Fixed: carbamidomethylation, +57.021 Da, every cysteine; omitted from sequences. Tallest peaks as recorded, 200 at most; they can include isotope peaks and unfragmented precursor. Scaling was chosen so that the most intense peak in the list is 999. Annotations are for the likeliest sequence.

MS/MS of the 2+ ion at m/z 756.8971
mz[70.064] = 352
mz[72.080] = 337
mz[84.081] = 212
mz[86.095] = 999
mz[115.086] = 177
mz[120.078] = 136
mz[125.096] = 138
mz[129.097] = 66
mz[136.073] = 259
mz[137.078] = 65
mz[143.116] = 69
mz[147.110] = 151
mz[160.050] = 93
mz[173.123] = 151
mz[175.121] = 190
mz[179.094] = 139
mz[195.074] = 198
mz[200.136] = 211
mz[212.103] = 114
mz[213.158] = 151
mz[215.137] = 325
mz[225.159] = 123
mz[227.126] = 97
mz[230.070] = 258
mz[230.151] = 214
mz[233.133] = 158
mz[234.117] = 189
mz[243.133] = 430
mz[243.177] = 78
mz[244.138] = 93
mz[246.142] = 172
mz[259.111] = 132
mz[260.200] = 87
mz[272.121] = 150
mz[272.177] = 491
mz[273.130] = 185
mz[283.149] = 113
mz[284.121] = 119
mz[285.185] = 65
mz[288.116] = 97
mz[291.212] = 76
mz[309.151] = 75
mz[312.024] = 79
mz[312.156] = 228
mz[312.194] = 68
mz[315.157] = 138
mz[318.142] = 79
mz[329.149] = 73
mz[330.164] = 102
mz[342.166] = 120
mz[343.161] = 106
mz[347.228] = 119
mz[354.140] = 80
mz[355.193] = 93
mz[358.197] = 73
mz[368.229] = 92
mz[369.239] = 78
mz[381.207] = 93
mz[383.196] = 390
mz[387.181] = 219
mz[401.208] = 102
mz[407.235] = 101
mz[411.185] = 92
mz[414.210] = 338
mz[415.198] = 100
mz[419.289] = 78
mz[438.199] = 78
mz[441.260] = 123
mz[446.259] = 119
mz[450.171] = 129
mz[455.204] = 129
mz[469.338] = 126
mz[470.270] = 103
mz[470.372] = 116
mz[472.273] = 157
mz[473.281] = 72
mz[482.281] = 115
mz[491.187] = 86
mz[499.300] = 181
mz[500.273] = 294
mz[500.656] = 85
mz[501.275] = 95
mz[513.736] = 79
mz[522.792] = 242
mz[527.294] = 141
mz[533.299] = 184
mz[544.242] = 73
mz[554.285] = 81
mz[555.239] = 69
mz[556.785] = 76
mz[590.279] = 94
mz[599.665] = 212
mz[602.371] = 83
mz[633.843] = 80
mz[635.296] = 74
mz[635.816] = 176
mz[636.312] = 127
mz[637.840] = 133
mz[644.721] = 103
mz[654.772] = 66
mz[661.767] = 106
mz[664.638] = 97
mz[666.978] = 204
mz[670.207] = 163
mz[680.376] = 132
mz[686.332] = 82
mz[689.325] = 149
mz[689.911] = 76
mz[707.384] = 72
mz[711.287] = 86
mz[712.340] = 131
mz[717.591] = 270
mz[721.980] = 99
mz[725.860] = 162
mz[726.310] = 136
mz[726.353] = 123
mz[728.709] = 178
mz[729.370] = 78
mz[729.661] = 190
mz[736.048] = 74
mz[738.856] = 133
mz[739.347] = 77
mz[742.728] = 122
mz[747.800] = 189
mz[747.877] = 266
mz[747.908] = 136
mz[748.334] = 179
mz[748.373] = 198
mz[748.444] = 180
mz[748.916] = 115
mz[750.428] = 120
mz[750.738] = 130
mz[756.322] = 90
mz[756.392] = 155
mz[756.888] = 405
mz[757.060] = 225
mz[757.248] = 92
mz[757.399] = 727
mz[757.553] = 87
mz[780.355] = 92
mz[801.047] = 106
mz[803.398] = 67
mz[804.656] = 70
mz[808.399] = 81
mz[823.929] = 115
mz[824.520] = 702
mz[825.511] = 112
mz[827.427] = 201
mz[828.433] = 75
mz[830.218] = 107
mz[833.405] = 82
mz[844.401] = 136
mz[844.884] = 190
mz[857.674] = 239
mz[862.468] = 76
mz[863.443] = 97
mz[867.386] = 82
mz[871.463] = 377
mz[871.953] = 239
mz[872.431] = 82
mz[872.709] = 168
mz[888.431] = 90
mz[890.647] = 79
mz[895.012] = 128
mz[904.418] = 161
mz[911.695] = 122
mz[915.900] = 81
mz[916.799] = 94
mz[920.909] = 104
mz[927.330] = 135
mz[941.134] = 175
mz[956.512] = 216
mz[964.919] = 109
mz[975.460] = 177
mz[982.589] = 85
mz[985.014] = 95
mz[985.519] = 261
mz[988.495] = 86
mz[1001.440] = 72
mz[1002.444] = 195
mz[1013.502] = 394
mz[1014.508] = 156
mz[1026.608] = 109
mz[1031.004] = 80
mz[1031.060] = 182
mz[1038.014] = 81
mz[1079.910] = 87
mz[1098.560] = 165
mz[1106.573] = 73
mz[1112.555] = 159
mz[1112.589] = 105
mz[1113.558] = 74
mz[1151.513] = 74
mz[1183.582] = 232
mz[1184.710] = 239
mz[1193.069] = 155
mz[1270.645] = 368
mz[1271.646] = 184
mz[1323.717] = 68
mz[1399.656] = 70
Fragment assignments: 72.08 = V immonium | 86.10 = L/I immonium | 120.08 = F immonium | 175.12 = y1 | 215.14 = a2 | 243.13 = b2 | 244.14 = b2+i | 288.12 = ESA internal | 312.16 = b3-H2O | 330.16 = b3 | 383.20 = b4-H2O | 401.21 = b4 | 472.27 = a5 | 473.28 = a5+i | 500.27 = b5 | 501.28 = b5+i | 533.30 = y5 | 556.79 = y10²⁺ | 635.82 = y12²⁺ | 636.31 = y12²⁺+i | 680.38 = y6 | 686.33 = b7 | 747.88 = prec-H2O²⁺ | 748.37 = prec-H2O²⁺+i | 756.89 = prec²⁺ | 827.43 = y7 | 828.43 = y7+i | 833.41 = b8 | 1013.50 = y9 | 1014.51 = y9+i | 1112.56 = y10 | 1113.56 = y10+i | 1270.65 = y12 | 1271.65 = y12+i | 1399.66 = y13
Suggested sequence: IESAVGEFFSTIGR
Posterior probability: 0.90
Other candidates: none
Monoisotopic mass: 1511.7620 Da | Bond coverage: 9 of 13 | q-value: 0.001 | Observed mass: 1511.780 Da | Residues whose order the peaks leave open: G6-E7, S10-G13

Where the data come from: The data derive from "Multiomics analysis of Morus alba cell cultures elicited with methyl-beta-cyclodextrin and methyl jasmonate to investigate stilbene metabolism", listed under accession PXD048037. This one is from Morus alba. The protease used was trypsin. Instrument used: 6550 iFunnel Q-TOF LC/MS. Fragmentation used: CID.